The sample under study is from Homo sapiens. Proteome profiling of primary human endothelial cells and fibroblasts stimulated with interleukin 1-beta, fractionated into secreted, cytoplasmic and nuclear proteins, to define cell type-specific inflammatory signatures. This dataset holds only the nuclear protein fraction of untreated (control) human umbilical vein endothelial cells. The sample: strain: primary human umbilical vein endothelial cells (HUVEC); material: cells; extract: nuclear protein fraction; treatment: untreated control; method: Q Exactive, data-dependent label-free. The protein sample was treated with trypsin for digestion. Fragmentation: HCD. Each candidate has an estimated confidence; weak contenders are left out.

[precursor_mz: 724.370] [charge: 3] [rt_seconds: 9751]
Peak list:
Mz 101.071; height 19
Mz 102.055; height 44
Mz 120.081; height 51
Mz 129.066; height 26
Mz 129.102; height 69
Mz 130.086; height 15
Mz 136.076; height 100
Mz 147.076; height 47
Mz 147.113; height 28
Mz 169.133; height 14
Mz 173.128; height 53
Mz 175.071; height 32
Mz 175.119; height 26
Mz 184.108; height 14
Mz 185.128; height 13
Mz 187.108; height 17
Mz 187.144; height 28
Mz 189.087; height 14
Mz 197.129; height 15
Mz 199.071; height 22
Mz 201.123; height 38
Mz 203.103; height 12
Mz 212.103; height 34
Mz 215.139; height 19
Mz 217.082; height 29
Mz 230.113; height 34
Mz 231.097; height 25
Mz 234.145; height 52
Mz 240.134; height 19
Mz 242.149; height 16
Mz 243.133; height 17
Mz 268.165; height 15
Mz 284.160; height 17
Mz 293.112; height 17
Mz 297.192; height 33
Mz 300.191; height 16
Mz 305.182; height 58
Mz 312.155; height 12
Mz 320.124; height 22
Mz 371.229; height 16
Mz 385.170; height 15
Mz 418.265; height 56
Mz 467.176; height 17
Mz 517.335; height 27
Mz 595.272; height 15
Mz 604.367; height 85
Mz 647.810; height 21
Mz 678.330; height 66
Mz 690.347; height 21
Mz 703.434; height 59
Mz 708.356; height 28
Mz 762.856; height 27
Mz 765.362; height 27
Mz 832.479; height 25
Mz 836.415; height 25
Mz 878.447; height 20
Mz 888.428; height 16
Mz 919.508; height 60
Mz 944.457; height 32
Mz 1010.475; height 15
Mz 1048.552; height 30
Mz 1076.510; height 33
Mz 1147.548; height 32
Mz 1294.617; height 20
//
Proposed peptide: SSYEKLQSSLESEVSVLASK - good, 90%
Modified residues: none; Theoretical neutral mass: 2170.1005 Da; Share of listed intensity explained: 62%; Cleavages seen: 16 of 19; Protein: Ankycorbin (RAI14, Q9P0K7)
Peak annotations: 101.071 immonium Q; 102.055 immonium E; 129.102 y1-H2O; 130.086 y1-NH3; 136.076 immonium Y; 147.076 a2; 147.113 y1; 175.071 b2; 185.128 int. LA; 187.108 int. VS; 189.087 int. ES-CO; 199.071 int. ES-H2O; 201.123 y4-NH3++; 215.139 int. LE-CO; 217.082 int. ES; 234.145 y2; 242.149 int. LQ; 243.133 int. LE; 293.112 int. YE; 300.191 int. SVL; 305.182 y3; 320.124 b3-H2O; 371.229 int. EKL; 418.265 y4; 467.176 b4; 517.335 y5; 595.272 b5; 604.367 y6; 690.347 b6-H2O; 703.434 y7; 708.356 b6; 832.479 y8; 836.415 b7; 919.508 y9; 1010.475 b9; 1048.552 y10